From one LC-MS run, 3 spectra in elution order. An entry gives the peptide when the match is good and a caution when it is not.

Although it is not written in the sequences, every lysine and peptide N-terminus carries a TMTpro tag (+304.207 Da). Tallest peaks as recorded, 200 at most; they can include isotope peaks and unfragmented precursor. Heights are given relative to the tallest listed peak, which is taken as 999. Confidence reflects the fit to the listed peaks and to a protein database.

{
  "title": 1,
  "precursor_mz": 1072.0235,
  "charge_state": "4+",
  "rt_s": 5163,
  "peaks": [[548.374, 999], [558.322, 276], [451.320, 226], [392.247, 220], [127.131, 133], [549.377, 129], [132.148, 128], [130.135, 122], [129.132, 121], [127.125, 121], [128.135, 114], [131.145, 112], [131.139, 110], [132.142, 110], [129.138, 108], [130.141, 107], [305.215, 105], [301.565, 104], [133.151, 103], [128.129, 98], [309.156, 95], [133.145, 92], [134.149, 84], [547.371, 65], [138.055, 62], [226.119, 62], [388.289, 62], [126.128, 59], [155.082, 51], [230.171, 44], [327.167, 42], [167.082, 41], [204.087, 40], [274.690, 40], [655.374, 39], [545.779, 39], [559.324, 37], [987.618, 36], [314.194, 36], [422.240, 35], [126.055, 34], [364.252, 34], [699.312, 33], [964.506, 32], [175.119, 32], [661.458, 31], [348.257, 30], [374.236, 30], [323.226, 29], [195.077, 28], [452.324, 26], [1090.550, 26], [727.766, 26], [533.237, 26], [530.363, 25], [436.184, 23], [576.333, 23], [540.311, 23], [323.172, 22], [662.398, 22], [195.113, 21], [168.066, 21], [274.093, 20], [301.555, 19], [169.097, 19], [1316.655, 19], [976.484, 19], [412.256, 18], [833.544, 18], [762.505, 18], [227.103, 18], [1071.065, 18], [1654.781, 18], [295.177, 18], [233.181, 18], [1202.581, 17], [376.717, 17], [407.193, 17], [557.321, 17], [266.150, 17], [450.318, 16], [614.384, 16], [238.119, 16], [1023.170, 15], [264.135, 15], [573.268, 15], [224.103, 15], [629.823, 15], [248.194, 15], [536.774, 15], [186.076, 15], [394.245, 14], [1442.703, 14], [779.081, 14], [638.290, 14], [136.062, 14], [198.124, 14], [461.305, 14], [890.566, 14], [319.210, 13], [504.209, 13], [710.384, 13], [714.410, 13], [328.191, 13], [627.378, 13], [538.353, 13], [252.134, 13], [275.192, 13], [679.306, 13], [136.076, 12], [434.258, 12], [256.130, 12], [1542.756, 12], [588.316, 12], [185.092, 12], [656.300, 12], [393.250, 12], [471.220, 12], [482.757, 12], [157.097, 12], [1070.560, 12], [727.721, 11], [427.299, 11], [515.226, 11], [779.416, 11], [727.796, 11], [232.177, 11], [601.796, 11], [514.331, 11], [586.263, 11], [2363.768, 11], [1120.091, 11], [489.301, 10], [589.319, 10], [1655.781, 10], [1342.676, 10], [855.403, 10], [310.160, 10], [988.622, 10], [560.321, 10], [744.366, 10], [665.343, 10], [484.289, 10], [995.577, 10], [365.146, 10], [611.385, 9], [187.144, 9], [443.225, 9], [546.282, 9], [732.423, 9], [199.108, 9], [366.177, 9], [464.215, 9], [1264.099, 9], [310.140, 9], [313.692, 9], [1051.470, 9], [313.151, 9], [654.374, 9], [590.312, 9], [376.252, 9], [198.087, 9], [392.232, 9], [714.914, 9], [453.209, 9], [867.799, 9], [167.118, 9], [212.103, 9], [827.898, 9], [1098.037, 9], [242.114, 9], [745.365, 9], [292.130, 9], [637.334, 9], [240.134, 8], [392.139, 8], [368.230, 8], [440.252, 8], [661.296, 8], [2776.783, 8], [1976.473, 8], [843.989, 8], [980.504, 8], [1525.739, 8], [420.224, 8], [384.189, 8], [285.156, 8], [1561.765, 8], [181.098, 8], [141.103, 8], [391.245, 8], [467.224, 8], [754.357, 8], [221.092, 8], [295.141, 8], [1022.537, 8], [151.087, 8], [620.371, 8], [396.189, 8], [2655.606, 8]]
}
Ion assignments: 126.128 (tag reporter), 127.125 (tag reporter), 127.131 (tag reporter), 128.129 (tag reporter), 128.135 (tag reporter), 129.132 (tag reporter), 129.138 (tag reporter), 130.135 (tag reporter), 130.141 (tag reporter), 131.139 (tag reporter), 131.145 (tag reporter), 132.142 (tag reporter), 132.148 (tag reporter), 133.145 (tag reporter), 133.151 (tag reporter), 134.149 (tag reporter), 141.103 (PA-28 internal), 155.082 (PG internal), 157.097 (SP-28 internal), 167.082 (SP-18 internal), 167.118 (PP-28 internal), 169.097 (PA internal), 181.098 (TP-18 internal), 185.092 (SP internal), 195.113 (PP internal), 199.108 (TP internal), 224.103 (SPG-18 internal), 226.119 (PGA internal), 227.103 (PE internal), 238.119 (PAS-18 internal), 240.134 (PAA internal), 242.114 (SPG internal), 256.130 (PAS internal), 274.690 (y2^2), 275.192 (y2^2 iso1), 305.215 (tag ion), 310.140 (PPD internal), 313.151 (PASG internal), 327.167 (PGAT internal), 364.252 (a1), 384.189 (PASGA internal), 392.247 (b1), 393.250 (b1 iso1), 407.193 (PPPD internal), 440.252 (PGATI internal), 451.320 (y1), 452.324 (y1 iso1), 461.305 (a2), 464.215 (PPPDG internal), 471.220 (PASGAS internal), 484.289 (IRVN[Deamidated] internal), 489.301 (b2), 530.363 (y2-18), 548.374 (y2), 549.377 (y2 iso1), 558.322 (b3-98), 559.324 (b3-98 iso1), 638.290 (b3-18), 655.374 (b4-98), 656.300 (b3), 661.458 (y3), 710.384 (PEIRVN[Deamidated] internal), 762.505 (y4), 833.544 (y5), 890.566 (y6), 964.506 (b7-98), 987.618 (y7), 988.622 (y7 iso1)
Assignment: SPS[Phospho]PPPDGS[Phospho]PAATPEIRVN[Deamidated]HEPEPASGASPGATIPK
Certainty: toss-up, 50%
Next best: SPS[Phospho]PPPDGSPAATPEIRVNHEPEPASGAS[Phospho]PGATIPK picked at isotope +1 (long shot, 15%); SPS[Phospho]PPPDGS[Phospho]PAATPEIRVNHEPEPASGASPGATIPK picked at isotope +1 (long shot, 10%); SPS[Phospho]PPPDGSPAAT[Phospho]PEIRVNHEPEPASGASPGATIPK picked at isotope +1 (long shot, 10%)
Protein's organism: Mus musculus

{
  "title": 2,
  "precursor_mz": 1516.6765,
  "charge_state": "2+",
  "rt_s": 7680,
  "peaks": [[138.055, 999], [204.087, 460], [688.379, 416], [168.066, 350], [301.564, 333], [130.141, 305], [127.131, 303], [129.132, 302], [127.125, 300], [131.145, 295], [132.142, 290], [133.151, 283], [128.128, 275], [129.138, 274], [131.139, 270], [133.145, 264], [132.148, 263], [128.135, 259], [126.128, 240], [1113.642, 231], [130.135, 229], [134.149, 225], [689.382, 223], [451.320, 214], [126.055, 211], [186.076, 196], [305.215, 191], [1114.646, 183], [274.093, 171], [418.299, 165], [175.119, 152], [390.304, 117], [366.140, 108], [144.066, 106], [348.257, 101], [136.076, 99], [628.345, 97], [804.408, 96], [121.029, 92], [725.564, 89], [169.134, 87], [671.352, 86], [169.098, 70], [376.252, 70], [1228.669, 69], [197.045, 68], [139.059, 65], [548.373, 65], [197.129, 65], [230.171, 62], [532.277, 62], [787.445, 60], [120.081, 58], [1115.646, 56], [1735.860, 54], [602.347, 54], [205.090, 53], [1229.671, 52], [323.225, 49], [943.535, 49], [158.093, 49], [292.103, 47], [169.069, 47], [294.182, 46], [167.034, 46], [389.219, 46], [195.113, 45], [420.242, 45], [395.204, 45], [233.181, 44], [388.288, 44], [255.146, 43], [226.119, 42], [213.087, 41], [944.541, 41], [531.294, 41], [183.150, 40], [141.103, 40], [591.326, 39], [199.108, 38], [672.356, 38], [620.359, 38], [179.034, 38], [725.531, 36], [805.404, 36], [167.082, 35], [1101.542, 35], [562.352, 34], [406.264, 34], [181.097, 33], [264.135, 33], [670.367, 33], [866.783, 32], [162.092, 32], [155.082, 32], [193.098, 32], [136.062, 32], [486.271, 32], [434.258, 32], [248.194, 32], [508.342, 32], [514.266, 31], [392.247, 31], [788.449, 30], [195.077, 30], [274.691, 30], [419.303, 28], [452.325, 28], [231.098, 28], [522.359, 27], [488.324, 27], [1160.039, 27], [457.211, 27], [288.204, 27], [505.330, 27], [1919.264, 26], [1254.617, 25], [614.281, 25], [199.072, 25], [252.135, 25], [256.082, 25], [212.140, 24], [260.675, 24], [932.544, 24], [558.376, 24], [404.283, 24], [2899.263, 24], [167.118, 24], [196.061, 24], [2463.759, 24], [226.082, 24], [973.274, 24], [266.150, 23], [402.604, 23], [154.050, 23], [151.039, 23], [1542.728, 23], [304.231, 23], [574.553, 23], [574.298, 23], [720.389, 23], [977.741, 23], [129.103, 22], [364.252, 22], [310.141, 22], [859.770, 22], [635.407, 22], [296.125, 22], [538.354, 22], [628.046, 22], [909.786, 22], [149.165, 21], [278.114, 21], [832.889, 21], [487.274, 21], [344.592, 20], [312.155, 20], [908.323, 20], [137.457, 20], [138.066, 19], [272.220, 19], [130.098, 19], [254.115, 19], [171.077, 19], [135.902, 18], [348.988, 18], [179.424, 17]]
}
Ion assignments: 126.128 (tag reporter), 127.125 (tag reporter), 127.131 (tag reporter), 128.128 (tag reporter), 128.135 (tag reporter), 129.132 (tag reporter), 129.138 (tag reporter), 130.135 (tag reporter), 130.141 (tag reporter), 131.139 (tag reporter), 131.145 (tag reporter), 132.142 (tag reporter), 132.148 (tag reporter), 133.145 (tag reporter), 133.151 (tag reporter), 134.149 (tag reporter), 136.076 (Y immonium), 158.093 (y1-17), 175.119 (y1), 294.182 (VPP internal), 305.215 (tag ion), 390.304 (a1), 395.204 (y3), 418.299 (b1), 419.303 (b1 iso1), 505.330 (b2), 514.266 (PPVGY internal), 574.298 (y5-17), 591.326 (y5), 602.347 (b3-18), 620.359 (b3), 671.352 (y6-17), 672.356 (y6-17 iso1), 688.379 (y6), 689.382 (y6 iso1), 787.445 (y7), 788.449 (y7 iso1), 804.408 (b5-98), 805.404 (b5-98 iso1), 943.535 (y9), 944.541 (y9 iso1), 1113.642 (y11), 1114.646 (y11 iso1), 1115.646 (y11 iso2), 1228.669 (y12), 1229.671 (y12 iso1)
Assignment: ISDS[Phospho]DISDY[Phospho]EVDDGIGVVPPVGYR picked at isotope +1
Certainty: toss-up, 60%
Next best: ISDS[Phospho]DIS[Phospho]DYEVDDGIGVVPPVGYR picked at isotope +1 (long shot, 25%); ISDSDIS[Phospho]DY[Phospho]EVDDGIGVVPPVGYR picked at isotope +1 (long shot, 10%)
Same sequence; the site is what is uncertain.
Protein's organism: Mus musculus

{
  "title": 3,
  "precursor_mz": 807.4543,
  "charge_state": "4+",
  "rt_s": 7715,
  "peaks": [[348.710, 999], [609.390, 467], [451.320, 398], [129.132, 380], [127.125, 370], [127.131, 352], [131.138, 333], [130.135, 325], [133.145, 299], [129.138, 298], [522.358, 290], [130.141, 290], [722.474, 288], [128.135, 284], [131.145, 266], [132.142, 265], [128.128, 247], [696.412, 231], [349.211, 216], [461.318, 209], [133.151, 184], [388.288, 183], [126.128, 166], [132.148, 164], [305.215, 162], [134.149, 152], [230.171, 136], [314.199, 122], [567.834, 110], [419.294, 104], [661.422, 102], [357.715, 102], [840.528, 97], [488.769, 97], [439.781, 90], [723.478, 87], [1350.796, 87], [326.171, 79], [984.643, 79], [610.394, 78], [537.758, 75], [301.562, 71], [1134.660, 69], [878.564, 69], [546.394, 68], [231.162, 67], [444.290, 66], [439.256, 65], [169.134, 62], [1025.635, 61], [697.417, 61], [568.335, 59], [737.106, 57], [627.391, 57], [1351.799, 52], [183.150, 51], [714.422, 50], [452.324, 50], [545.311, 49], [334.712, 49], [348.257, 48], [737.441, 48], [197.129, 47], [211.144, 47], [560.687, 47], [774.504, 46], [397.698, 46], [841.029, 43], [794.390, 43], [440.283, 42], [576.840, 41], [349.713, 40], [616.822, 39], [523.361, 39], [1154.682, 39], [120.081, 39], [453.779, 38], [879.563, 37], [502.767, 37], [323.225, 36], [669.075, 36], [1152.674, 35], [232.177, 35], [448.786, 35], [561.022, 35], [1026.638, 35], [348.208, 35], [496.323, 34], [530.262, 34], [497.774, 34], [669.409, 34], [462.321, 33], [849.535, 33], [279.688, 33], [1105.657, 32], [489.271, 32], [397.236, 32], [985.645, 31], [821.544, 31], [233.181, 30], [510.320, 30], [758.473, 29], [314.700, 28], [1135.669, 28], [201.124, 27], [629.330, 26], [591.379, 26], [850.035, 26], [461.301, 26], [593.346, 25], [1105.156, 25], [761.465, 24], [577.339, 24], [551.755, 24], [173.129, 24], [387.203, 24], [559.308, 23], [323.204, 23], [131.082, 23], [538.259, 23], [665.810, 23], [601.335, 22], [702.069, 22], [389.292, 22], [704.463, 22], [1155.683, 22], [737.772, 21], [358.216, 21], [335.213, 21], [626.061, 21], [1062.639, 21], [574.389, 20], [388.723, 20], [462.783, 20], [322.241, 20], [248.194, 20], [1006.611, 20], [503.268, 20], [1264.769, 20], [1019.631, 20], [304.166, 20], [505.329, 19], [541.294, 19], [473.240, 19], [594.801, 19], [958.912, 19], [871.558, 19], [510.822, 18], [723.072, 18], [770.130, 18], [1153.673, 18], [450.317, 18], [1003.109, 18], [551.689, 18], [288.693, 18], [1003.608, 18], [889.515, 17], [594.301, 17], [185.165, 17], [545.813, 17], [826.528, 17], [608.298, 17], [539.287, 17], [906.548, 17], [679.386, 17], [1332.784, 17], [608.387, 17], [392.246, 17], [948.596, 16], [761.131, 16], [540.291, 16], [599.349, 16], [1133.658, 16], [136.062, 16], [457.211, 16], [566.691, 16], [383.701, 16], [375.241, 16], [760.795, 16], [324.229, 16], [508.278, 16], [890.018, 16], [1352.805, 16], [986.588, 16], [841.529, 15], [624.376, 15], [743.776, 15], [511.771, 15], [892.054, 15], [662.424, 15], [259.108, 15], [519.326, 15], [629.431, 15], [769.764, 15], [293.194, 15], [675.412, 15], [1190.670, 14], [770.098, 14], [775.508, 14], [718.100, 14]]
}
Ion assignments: 120.081 (F immonium), 126.128 (tag reporter), 127.125 (tag reporter), 127.131 (tag reporter), 128.128 (tag reporter), 128.135 (tag reporter), 129.132 (tag reporter), 129.138 (tag reporter), 130.135 (tag reporter), 130.141 (tag reporter), 131.138 (tag reporter), 131.145 (tag reporter), 132.142 (tag reporter), 132.148 (tag reporter), 133.145 (tag reporter), 133.151 (tag reporter), 134.149 (tag reporter), 231.162 (b1^2), 279.688 (b2^2), 304.166 (FGV internal), 305.215 (tag ion), 314.199 (b3-98^2), 314.700 (b3-98^2 iso1), 324.229 (PLI internal), 326.171 (PVE internal), 397.698 (b4-98^2), 439.256 (PLID internal), 439.781 (y6^2), 440.283 (y6^2 iso1), 451.320 (y1), 452.324 (y1 iso1), 461.318 (b1), 462.321 (b1 iso1), 473.240 (PVEF internal), 502.767 (b6-98^2), 503.268 (b6-98^2 iso1), 505.329 (y2-17), 522.358 (y2), 523.361 (y2 iso1), 530.262 (PVEFG internal), 551.755 (b6^2), 559.308 (b7-98^2), 591.379 (y3-18), 608.298 (b7^2), 609.390 (y3), 610.394 (y3 iso1), 616.822 (b8-98^2), 627.391 (b3-98), 629.330 (PVEFGV internal), 629.431 (KPV internal), 661.422 (DIK internal), 662.424 (DIK internal iso1), 665.810 (b8^2), 704.463 (y4-18), 722.474 (y4), 723.478 (y4 iso1), 758.473 (DIKP internal), 774.504 (IDIK internal), 775.508 (IDIK internal iso1), 794.390 (b4-98), 821.544 (y5), 878.564 (y6), 879.563 (y6 iso1), 889.515 (b10-98^2), 890.018 (b10-98^2 iso1), 892.054 (y11^2), 948.596 (y12^2), 984.643 (PLIDIK internal), 985.645 (PLIDIK internal iso1), 1025.635 (y7), 1026.638 (y7 iso1), 1154.682 (y8), 1155.683 (y8 iso1), 1332.784 (y10-18), 1350.796 (y10), 1351.799 (y10 iso1), 1352.805 (y10 iso2)
Assignment: RPS[Phospho]S[Phospho]PLIDIKPVEFGVLSAK picked at isotope +1
Certainty: near certain, 99%
Next best: none
Protein's organism: Mus musculus; Order taken from the database: S3-L6, P11-V12

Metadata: Organism: Mus musculus. Enzyme: trypsin. Instrument: Q Exactive HF (fragmentation by HCD).